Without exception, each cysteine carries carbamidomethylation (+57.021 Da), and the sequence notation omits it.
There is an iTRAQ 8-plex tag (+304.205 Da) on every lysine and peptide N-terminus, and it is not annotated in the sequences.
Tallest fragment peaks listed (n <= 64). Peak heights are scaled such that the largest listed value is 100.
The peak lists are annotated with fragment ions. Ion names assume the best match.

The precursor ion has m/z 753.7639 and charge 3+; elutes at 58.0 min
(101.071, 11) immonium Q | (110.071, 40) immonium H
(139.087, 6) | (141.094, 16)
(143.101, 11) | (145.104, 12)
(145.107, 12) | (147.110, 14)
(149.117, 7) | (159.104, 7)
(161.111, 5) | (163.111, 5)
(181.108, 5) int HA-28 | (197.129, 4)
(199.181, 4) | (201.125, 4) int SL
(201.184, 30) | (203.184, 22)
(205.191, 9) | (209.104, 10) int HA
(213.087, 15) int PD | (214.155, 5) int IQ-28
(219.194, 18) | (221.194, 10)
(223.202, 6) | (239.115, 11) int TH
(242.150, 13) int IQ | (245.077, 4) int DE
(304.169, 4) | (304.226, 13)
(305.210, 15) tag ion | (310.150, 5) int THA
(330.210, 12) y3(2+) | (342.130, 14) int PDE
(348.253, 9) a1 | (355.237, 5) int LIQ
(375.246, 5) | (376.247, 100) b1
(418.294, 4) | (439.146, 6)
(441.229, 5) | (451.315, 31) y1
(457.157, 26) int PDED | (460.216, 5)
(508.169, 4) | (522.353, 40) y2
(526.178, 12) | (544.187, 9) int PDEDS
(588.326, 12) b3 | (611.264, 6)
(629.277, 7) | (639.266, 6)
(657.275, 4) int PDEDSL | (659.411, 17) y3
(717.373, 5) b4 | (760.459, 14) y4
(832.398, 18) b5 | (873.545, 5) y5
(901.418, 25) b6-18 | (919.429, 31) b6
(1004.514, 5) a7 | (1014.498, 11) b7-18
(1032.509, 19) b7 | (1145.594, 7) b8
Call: APDEDSLIQLLTHAK
Confidence in the match: very high
Also possible: n/a
Cleavages seen: 12 of 14 | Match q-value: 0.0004 | Source protein: Peptidyl-tRNA hydrolase 2, mitochondrial (Ptrh2, F6S1A7) | Position in protein: 122-136 | Observed mass: 2258.270 Da

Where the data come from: This sample is of Rattus rattus origin. Recorded for this sample: material: INS-1E insulinoma cells; strain: INS-1E. Proteins were digested with trypsin. Tandem mass spectra were obtained on LTQ Orbitrap Velos by means of HCD fragmentation.